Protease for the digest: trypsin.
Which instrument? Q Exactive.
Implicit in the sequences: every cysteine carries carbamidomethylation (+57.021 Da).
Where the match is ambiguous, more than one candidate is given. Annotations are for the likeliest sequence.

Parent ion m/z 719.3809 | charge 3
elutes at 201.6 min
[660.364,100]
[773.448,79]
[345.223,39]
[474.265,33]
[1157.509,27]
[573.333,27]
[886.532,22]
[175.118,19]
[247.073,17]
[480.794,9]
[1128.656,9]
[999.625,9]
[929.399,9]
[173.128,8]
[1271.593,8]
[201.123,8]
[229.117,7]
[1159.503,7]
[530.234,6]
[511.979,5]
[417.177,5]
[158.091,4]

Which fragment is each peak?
{"y6": 660.364, "y7": 773.448, "y3": 345.223, "y4": 474.265, "b11": 1157.509, "y5": 573.333, "y8": 886.532, "y1": 175.118, "b2": 247.073, "y10": 1128.656, "b9": 929.399, "internal LS-CO": 173.128, "internal LS": 201.123, "internal DL": 229.117, "b4": 417.177, "y1-NH3": 158.091}

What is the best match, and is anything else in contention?
MDLGPASQEVELLLSVEGIR
Reliability: 99%
Competing matches: none close

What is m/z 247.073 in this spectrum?
Identity of m/z 247.073: b2 - the first 2 residues (MD), charge 1+.

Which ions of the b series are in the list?
b2, b4, b9 and b11.

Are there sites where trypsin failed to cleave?
Zero.

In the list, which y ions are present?
y1, y3, y4, y5, y6, y7, y8 and y10.